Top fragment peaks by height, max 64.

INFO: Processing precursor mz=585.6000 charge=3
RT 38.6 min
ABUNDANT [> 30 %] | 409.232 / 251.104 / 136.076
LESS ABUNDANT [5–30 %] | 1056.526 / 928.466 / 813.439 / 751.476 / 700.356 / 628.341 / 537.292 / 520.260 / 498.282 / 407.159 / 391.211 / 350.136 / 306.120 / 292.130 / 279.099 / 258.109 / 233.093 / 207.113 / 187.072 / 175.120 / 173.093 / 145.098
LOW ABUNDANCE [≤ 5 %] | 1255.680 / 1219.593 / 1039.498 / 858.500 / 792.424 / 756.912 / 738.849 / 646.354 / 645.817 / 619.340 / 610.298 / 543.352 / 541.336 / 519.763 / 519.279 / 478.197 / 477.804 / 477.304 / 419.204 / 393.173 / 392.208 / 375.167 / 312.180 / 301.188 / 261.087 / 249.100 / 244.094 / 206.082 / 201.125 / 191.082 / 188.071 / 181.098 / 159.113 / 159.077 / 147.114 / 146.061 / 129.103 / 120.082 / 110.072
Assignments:
mz,ion
175.120,y1 +R
312.180,y2 +H
409.232,y3 +P
537.292,y4 +Q
700.356,y5 +Y
813.439,y6 +L
928.466,y7 +D
1056.526,y8 +Q
1219.593,y9 +Y
610.298,y9^2
645.817,y10^2 +A
738.849,y12^2 +AD
279.099,b2 +DY
350.136,b3 +A
392.208,y3-17
519.279,y4-18
520.260,y4-17
1039.498,y8-17
519.763,y8-18^2
261.087,b2-18
251.104,a2
159.077,AD-28 internal
187.072,AD internal
244.094,QD internal
258.109,ADA internal
292.130,YQ internal
407.159,YQD internal
478.197,DAYQ internal
110.072,immonium H
136.076,immonium Y
Best hit: DYADAYQDLYQPHR 99%
Modifications: none | Precursor error: +4.9 ppm | Explained intensity: 73% | Cleavages seen: 12 of 13 | Organism: Homo sapiens | Precursor neutral mass: 1753.778 Da | Residues the ladder does not order: D1-Y2

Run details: This sample is of Homo sapiens origin. Dissociation method: HCD.